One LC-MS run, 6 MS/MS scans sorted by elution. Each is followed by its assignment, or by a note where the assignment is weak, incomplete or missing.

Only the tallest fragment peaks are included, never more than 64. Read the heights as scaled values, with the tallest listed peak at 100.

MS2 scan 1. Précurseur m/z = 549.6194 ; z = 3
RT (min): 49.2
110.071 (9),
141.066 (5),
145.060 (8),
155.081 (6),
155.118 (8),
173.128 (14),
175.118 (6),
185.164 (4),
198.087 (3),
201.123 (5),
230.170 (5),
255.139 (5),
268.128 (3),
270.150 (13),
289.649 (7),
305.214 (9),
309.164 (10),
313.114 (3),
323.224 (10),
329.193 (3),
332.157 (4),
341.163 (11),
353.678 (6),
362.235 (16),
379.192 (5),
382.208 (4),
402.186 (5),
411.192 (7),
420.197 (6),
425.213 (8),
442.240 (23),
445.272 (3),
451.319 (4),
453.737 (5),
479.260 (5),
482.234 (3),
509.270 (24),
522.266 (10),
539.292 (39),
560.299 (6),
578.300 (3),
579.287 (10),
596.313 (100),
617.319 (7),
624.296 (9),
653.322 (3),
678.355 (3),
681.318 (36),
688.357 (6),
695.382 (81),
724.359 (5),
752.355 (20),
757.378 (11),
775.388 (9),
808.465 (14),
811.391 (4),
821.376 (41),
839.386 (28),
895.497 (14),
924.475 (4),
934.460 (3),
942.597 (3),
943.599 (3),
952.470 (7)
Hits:
* [+304.2071]-GM[+15.9949]DGASIVGPP[+15.9949]GPR (prob. 90%)
Bond coverage: 12 of 13; Protein's organism: Homo sapiens; Precursor neutral mass: 1645.836 Da; Order taken from the database: G12-P13
Assignments: [(155.081, "int(GP)"), (173.128, "int(SI-CO)"), (175.118, "y(1)+"), (201.123, "int(SI)"), (268.128, "int(GPP[+15.9949])"), (270.150, "y(5)++"), (305.214, "intact tag"), (329.193, "y(3)+"), (362.235, "b(1)+"), (425.213, "y(4)-NH3+"), (442.240, "y(4)+"), (445.272, "b(2)-CH4SO+"), (509.270, "b(2)+"), (522.266, "y(5)-NH3+"), (539.292, "y(5)+"), (560.299, "b(3)-CH4SO+"), (579.287, "y(6)-NH3+"), (596.313, "y(6)+"), (617.319, "b(4)-CH4SO+"), (624.296, "b(3)+"), (653.322, "a(4)+"), (678.355, "y(7)-NH3+"), (681.318, "b(4)+"), (688.357, "b(5)-CH4SO+"), (695.382, "y(7)+"), (724.359, "a(5)+"), (752.355, "b(5)+"), (775.388, "b(6)-CH4SO+"), (808.465, "y(8)+"), (811.391, "a(6)+"), (821.376, "b(6)-H2O+"), (839.386, "b(6)+"), (895.497, "y(9)+"), (924.475, "a(7)+"), (934.460, "b(7)-H2O+"), (952.470, "b(7)+")]

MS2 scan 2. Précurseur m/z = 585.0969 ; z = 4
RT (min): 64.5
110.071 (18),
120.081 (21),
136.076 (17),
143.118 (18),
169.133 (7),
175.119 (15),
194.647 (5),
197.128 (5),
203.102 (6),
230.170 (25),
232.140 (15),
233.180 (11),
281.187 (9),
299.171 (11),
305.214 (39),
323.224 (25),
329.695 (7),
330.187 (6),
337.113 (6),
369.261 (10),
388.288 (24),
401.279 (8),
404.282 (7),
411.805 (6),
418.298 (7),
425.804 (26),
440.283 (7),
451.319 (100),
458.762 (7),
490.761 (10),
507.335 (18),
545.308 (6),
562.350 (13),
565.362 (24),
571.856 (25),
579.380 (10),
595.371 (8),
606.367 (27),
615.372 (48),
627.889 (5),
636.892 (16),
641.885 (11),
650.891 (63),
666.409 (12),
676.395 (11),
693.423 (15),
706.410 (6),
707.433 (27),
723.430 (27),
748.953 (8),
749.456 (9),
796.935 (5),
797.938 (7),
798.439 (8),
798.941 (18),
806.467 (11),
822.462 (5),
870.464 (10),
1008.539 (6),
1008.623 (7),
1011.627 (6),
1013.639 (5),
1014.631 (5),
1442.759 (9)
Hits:
* [+304.2071]-K[+304.2071]LYESALTENQK[+304.2071] isolated at M+1 (prob. 99%)
Bond coverage: 11 of 11; Protein's organism: Homo sapiens; Precursor neutral mass: 2336.358 Da (M+1 peak); Order taken from the database: none
Assignments: [(136.076, "immonium Y"), (305.214, "intact tag"), (369.261, "b(1)++"), (425.804, "b(2)++"), (451.319, "y(1)+"), (507.335, "b(3)++"), (562.350, "y(2)-NH3+"), (571.856, "b(4)++"), (579.380, "y(2)+"), (606.367, "b(5)-H2O++"), (615.372, "b(5)++"), (641.885, "b(6)-H2O++"), (650.891, "b(6)++"), (676.395, "y(3)-NH3+"), (693.423, "y(3)+"), (707.433, "b(7)++"), (748.953, "b(8)-H2O++"), (749.456, "b(8)-H2O++ 13C"), (822.462, "y(4)+")]

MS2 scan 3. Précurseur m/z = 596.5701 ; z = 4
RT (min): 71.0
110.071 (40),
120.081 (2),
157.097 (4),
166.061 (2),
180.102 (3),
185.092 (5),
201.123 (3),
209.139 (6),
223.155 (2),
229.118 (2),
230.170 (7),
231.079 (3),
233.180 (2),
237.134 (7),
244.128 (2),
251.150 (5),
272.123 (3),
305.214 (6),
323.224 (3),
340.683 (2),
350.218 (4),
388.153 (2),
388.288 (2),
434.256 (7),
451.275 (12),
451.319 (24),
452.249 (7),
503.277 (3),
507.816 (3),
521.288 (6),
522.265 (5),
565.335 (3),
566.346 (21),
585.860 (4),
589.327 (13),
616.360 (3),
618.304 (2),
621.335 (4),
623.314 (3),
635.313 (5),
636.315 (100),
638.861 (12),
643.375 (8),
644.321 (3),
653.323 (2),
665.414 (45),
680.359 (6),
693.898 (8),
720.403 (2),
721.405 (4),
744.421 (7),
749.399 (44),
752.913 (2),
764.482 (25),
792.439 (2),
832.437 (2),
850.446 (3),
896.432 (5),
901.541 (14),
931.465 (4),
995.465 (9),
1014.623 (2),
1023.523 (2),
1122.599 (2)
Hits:
* [+304.2071]-ESDIM[+15.9949]TTN[+0.9840]GVIHVVDK[+304.2071] (prob. 99%)
Bond coverage: 14 of 15; Protein's organism: Homo sapiens; Precursor neutral mass: 2382.251 Da; Order taken from the database: G9-V10
Assignments: [(110.071, "immonium H"), (157.097, "int(GV)"), (201.123, "int(DI-CO)"), (209.139, "int(HV-CO)"), (223.155, "int(IH-CO)"), (229.118, "int(DI)"), (237.134, "int(HV)"), (251.150, "int(IH)"), (272.123, "int(N[+0.9840]GV)"), (305.214, "intact tag"), (350.218, "int(VIH)"), (434.256, "b(1)+"), (451.275, "y(5)++"), (451.319, "y(1)+"), (503.277, "b(2)-H2O+"), (507.816, "y(6)++"), (521.288, "b(2)+"), (566.346, "y(2)+"), (585.860, "y(8)++"), (618.304, "b(3)-H2O+"), (636.315, "b(3)+"), (643.375, "y(9)++"), (665.414, "y(3)+"), (693.898, "y(10)++"), (721.405, "a(4)+"), (744.421, "y(11)++"), (749.399, "b(4)+"), (764.482, "y(4)+"), (832.437, "b(5)-CH4SO+"), (896.432, "b(5)+"), (901.541, "y(5)+"), (1014.623, "y(6)+")]

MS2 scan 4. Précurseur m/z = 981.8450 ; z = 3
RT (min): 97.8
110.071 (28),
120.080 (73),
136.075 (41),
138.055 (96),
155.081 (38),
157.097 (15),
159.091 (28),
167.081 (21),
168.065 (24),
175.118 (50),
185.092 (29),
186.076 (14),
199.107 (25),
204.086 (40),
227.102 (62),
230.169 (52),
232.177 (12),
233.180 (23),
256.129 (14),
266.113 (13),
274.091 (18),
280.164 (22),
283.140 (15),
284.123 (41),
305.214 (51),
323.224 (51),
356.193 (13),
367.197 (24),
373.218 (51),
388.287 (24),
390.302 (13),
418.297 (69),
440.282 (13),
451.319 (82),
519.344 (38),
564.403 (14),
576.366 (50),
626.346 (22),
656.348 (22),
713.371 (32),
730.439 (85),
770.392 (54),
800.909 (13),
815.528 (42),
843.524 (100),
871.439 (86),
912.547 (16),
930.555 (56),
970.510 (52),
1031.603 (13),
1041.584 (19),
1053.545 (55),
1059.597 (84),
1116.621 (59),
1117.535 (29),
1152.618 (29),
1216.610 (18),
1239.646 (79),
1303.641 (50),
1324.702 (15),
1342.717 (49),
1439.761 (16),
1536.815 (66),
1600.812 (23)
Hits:
* [+304.2071]-LTGPGLSEGPEPSISVM[+15.9949]VTGGPWPTR isolated at M+1 (prob. 99%)
Bond coverage: 20 of 25; Protein's organism: Homo sapiens; Precursor neutral mass: 2942.513 Da (M+1 peak); Order taken from the database: P4-G5, P10-E11, S13-I14, P22-W23, P24-T25
Assignments: [(155.081, "int(GP)"), (157.097, "int(PS-CO)"), (159.091, "immonium W"), (167.081, "int(PS-H2O)"), (175.118, "y(1)+"), (185.092, "int(PS)"), (199.107, "int(PT)"), (227.102, "int(PE)"), (256.129, "int(TGP)"), (266.113, "int(EGP-H2O)"), (284.123, "int(EGP)"), (305.214, "intact tag"), (356.193, "y(3)-NH3+"), (373.218, "y(3)+"), (390.302, "a(1)+"), (418.297, "b(1)+"), (519.344, "b(2)+"), (576.366, "b(3)+"), (656.348, "y(5)+"), (713.371, "y(6)+"), (730.439, "b(5)+"), (770.392, "y(7)+"), (800.909, "y(15)++"), (815.528, "a(6)+"), (843.524, "b(6)+"), (871.439, "y(8)+"), (912.547, "b(7)-H2O+"), (930.555, "b(7)+"), (970.510, "y(9)+"), (1031.603, "a(8)+"), (1041.584, "b(8)-H2O+"), (1053.545, "y(10)-CH4SO+"), (1059.597, "b(8)+"), (1116.621, "b(9)+"), (1117.535, "y(10)+"), (1152.618, "y(11)-CH4SO+"), (1216.610, "y(11)+"), (1239.646, "y(12)-CH4SO+"), (1303.641, "y(12)+"), (1324.702, "b(11)-H2O+"), (1342.717, "b(11)+"), (1439.761, "b(12)+"), (1536.815, "y(15)-CH4SO+"), (1600.812, "y(15)+")]

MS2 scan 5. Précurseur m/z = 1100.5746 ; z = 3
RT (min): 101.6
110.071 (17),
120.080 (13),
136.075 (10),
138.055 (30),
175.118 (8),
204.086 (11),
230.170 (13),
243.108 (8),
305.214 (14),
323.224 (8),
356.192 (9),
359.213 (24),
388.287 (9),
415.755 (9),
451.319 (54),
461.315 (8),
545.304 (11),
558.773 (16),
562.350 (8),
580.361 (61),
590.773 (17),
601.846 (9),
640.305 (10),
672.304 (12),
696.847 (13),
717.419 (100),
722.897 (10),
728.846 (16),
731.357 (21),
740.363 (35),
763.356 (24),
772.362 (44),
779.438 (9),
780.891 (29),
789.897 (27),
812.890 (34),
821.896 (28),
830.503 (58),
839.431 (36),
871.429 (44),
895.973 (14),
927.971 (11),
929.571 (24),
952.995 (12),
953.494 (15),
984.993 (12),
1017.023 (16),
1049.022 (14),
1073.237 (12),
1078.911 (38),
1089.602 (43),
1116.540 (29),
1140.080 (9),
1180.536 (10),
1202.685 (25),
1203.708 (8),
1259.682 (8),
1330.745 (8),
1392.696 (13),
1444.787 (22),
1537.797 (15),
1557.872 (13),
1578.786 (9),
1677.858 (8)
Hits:
* [+304.2071]-RM[+15.9949]PC[+57.0215]AEDYLSVVLNQLC[+57.0215]VLHEK[+304.2071] isolated at M+1 (prob. 70%)
* [+304.2071]-RMP[+15.9949]C[+57.0215]AEDYLSVVLNQLC[+57.0215]VLHEK[+304.2071] isolated at M+1 (prob. 25%)
Protein's organism: Homo sapiens; Precursor neutral mass: 3298.702 Da (M+1 peak)
Assignments under the best match: [(110.071, "immonium H"), (136.075, "immonium Y"), (243.108, "int(NQ)"), (305.214, "intact tag"), (356.192, "int(LNQ)"), (359.213, "y(3)++"), (415.755, "y(4)++"), (451.319, "y(1)+"), (461.315, "b(1)+"), (545.304, "y(6)++"), (562.350, "y(2)-H2O+"), (580.361, "y(2)+"), (590.773, "b(7)++"), (601.846, "y(7)++"), (672.304, "b(8)++"), (717.419, "y(3)+"), (722.897, "y(9)++"), (728.846, "b(9)++"), (763.356, "b(10)-H2O++"), (772.362, "b(10)++"), (779.438, "y(10)++"), (812.890, "b(11)-H2O++"), (821.896, "b(11)++"), (830.503, "y(4)+"), (871.429, "b(12)++"), (927.971, "b(13)++"), (929.571, "y(5)+"), (984.993, "b(14)++"), (1049.022, "b(15)++"), (1078.911, "prec-CH4SO+++"), (1089.602, "y(6)+"), (1116.540, "b(7)-CH4SO+"), (1180.536, "b(7)+"), (1202.685, "y(7)+"), (1330.745, "y(8)+"), (1392.696, "b(9)-CH4SO+"), (1444.787, "y(9)+"), (1557.872, "y(10)+"), (1578.786, "b(11)-CH4SO+"), (1677.858, "b(12)-CH4SO+")]

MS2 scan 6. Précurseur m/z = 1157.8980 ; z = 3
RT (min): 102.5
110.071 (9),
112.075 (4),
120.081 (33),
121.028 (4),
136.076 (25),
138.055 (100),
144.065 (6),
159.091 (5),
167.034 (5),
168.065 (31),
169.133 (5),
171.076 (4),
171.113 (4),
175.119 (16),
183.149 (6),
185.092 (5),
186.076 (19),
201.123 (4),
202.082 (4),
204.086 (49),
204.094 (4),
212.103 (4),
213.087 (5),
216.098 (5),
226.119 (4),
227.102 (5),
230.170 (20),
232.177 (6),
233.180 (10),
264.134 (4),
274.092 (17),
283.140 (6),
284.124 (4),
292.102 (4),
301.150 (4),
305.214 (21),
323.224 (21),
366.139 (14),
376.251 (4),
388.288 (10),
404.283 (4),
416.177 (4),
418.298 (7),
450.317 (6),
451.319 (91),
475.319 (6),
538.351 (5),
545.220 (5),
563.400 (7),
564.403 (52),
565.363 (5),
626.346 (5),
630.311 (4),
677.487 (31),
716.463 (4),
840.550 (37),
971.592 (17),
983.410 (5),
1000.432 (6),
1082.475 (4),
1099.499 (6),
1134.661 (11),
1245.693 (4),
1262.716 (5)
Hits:
* NSVDELNNNVEAVSQTSSSSFQYMYLLK[+304.2071] (prob. 90%)
Bond coverage: 13 of 27; Protein's organism: Homo sapiens; Precursor neutral mass: 3470.672 Da; Order taken from the database: N1-S2, L6-N9, E11-F21
Assignments: [(120.081, "immonium F"), (136.076, "immonium Y"), (171.113, "int(AV)"), (202.082, "b(2)+"), (216.098, "int(SQ)"), (283.140, "b(3)-H2O+"), (284.124, "b(3)-NH3+"), (301.150, "b(3)+"), (305.214, "intact tag"), (416.177, "b(4)+"), (451.319, "y(1)+"), (545.220, "b(5)+"), (564.403, "y(2)+"), (677.487, "y(3)+"), (840.550, "y(4)+"), (971.592, "y(5)+"), (983.410, "b(9)-NH3+"), (1000.432, "b(9)+"), (1082.475, "b(10)-NH3+"), (1099.499, "b(10)+"), (1134.661, "y(6)+"), (1245.693, "y(7)-NH3+"), (1262.716, "y(7)+")]

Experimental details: The origin of the sample is Homo sapiens. Digest: trypsin. Fragmentation by HCD; spectra measured on Orbitrap Exploris 480.